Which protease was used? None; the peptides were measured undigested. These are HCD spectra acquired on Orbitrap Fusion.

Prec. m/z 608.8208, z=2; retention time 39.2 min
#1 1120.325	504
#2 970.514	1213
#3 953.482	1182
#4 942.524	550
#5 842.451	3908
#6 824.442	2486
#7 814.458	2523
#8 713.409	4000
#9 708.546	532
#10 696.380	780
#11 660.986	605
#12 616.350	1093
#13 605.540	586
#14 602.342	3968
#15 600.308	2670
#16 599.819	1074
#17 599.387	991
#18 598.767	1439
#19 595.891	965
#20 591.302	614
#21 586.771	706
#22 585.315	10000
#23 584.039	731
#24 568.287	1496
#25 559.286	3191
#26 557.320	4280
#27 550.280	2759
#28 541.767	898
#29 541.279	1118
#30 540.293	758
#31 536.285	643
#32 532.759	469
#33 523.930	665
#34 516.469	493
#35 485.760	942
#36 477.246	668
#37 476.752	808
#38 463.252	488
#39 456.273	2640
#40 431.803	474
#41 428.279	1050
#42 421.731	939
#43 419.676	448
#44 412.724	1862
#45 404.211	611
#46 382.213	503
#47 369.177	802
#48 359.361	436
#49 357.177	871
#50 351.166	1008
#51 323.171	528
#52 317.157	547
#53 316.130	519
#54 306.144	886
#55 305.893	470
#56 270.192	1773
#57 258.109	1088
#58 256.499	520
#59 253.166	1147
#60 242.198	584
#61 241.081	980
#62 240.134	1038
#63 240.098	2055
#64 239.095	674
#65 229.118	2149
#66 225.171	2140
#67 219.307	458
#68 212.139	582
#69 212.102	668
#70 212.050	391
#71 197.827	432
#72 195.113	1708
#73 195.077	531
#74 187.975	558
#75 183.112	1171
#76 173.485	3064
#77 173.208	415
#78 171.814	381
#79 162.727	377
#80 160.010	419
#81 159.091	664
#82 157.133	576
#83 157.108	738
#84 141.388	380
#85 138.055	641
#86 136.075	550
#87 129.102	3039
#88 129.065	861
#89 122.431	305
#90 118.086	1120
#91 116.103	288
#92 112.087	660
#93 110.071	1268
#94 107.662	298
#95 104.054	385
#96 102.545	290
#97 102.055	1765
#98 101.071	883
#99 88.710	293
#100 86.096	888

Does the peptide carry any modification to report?
The answer is no.

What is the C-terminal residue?
Valine (V).

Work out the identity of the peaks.
imm(L/I) (86.096), imm(Q) (101.071), imm(E) (102.055), imm(R-NH3) (112.087), y(1) (118.086), imm(W) (159.091), y(2)-H2O (229.118), int EQ-H2O (240.098), a(2) (242.198), b(2)-NH3 (253.166), int EQ (258.109), b(2) (270.192), int WE (316.130), y(3)-H2O (357.177), b(6)-H2O^2 (412.724), b(6)^2 (421.731), a(3) (428.279), b(3) (456.273), b(7)-H2O^2 (476.752), b(7)-NH3^2 (477.246), b(7)^2 (485.760), b(8)-H2O^2 (541.279), b(8)-NH3^2 (541.767), b(8)^2 (550.280), a(4) (557.320), b(4)-NH3 (568.287), b(4) (585.315), prec-H2O^2 (599.819), prec-NH3^2 (600.308), b(5)-NH3 (696.380), b(5) (713.409), a(6) (814.458), b(6)-H2O (824.442), b(6) (842.451), b(7)-NH3 (953.482), b(7) (970.514)

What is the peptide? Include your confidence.
* RLWEKEQEV (prob. 99%)

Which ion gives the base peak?
The peak at m/z 585.315 comes from b(4), that is, the first 4 residues (RLWE), charge 1+.

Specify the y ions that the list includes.
y1.

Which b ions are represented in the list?
b2, b3, b4, b5, b6, b7 and b8.

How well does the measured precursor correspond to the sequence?
m/z (calc) = 608.8197; error = +1.9 ppm.